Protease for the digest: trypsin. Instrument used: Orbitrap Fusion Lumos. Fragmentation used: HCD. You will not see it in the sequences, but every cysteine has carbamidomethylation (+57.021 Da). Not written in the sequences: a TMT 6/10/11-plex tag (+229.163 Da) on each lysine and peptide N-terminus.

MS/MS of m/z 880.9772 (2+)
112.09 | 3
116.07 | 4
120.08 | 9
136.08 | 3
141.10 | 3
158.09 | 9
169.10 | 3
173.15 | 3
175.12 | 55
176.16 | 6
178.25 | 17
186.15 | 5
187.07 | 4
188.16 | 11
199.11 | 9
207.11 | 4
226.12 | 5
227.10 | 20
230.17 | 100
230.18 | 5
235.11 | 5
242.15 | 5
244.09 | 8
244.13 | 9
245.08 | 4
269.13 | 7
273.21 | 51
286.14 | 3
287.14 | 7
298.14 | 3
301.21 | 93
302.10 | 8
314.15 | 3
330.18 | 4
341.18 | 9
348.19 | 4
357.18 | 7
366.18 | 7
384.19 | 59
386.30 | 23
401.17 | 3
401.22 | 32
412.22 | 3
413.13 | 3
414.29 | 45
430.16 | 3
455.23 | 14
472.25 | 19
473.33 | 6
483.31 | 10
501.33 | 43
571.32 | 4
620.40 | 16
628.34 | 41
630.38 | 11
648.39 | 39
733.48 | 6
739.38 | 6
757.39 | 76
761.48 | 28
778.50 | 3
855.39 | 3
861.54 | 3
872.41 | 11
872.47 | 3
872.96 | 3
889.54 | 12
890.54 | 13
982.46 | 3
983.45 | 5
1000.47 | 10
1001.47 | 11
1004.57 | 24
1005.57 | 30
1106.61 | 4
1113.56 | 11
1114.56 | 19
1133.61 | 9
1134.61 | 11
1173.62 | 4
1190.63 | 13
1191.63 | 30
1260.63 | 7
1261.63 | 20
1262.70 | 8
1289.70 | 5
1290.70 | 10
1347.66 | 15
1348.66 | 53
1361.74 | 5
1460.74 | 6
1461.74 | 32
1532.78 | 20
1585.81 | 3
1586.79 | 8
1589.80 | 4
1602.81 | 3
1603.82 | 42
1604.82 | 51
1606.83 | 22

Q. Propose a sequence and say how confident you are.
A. AISFLQDQ(deam)GVAPER
Conf.: very strong, 99%
Runners-up: none

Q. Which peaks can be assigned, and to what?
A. imm R-17 (112.09) | imm F (120.08) | int(AP-28) (141.10) | y1-17 (158.09) | int(AP) (169.10) | y1 (175.12) | int(Q(deam)G) (187.07) | int(PE-28) (199.11) | int(SF-28) (207.11) | int(PE) (227.10) | intact tag (230.17) | int(SF) (235.11) | int(LQ) (242.15) | int(QD) (244.09) | int(DQ(deam)) (245.08) | a1 (273.21) | int(Q(deam)GV) (286.14) | y2-17 (287.14) | int(APE) (298.14) | b1 (301.21) | int(DQ(deam)G) (302.10) | int(ISF-18) (330.18) | int(ISF) (348.19) | int(LQD) (357.18) | y3-17 (384.19) | a2 (386.30) | int(DQ(deam)GV) (401.17) | y3 (401.22) | b2 (414.29) | int(QDQ(deam)G) (430.16) | y4-17 (455.23) | y4 (472.25) | a3 (473.33) | b3-18 (483.31) | b3 (501.33) | y5 (571.32) | a4 (620.40) | y6 (628.34) | b4-18 (630.38) | b4 (648.39) | a5 (733.48) | y7-18 (739.38) | y7 (757.39) | b5 (761.48) | y8-17 (855.39) | a6 (861.54) | y8 (872.41) | b6 (889.54) | b6 13C (890.54) | y9-18 (982.46) | y9-17 (983.45) | y9 (1000.47) | y9 13C (1001.47) | b7 (1004.57) | b7 13C (1005.57) | y10 (1113.56) | b8 (1133.61) | b8 13C (1134.61) | b9 (1190.63) | y11 (1260.63) | b10 (1289.70) | y12 (1347.66) | y13 (1460.74)

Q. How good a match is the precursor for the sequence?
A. Theory gives m/z 880.9727; the error is then +5.2 ppm.

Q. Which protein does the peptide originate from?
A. Rhodanese domain protein (Dhaf_3866, B8FS94), residues 126 to 139.